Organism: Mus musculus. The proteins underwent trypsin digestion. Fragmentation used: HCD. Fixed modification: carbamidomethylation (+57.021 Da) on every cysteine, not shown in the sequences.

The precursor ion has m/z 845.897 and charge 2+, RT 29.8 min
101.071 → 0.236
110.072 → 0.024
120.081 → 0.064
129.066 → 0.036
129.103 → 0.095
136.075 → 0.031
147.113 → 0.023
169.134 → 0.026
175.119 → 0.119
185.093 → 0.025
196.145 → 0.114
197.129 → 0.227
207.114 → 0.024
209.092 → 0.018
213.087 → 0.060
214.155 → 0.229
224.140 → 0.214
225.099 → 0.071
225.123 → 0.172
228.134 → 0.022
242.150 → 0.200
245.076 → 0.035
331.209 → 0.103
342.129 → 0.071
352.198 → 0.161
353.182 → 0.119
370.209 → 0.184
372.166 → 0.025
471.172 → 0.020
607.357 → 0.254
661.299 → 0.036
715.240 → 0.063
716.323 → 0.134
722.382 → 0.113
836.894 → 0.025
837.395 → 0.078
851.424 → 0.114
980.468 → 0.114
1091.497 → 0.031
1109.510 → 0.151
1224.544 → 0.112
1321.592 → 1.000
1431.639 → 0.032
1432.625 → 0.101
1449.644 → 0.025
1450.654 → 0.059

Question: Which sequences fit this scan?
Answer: QLQPDEEEDYLGVR, probability 99%

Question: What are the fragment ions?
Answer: 101.071 a1, 136.075 imm(Y), 175.119 y1, 185.093 PD-CO internal, 213.087 PD internal, 214.155 a2, 224.140 b2-H2O, 225.123 b2-NH3, 242.150 b2, 245.076 DE internal, 331.209 y3, 342.129 PDE internal, 352.198 b3-H2O, 353.182 b3-NH3, 370.209 b3, 471.172 PDEE internal, 607.357 y5, 661.299 y11²⁺, 715.240 PDEEED internal, 716.323 y12-H2O²⁺, 722.382 y6, 836.894 p-H2O²⁺, 851.424 y7, 980.468 y8, 1091.497 y9-H2O, 1109.510 y9, 1224.544 y10, 1321.592 y11, 1431.639 y12-H2O, 1432.625 y12-NH3, 1449.644 y12

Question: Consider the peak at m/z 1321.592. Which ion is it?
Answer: The annotation at m/z 1321.592 is y11, which stands for the last 11 residues (PDEEEDYLGVR), charge 1+.

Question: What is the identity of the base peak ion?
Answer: m/z 1321.592 is identified as y11, representing the last 11 residues (PDEEEDYLGVR), charge 1+.

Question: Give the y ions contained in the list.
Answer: y1, y3, y5, y6, y7, y8, y9, y10, y11 and y12.

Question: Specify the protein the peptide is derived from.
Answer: Piezo-type mechanosensitive ion channel component 1 (Piezo1, E2JF22), residues 2389 to 2402; number of other genes with the same peptide: 1.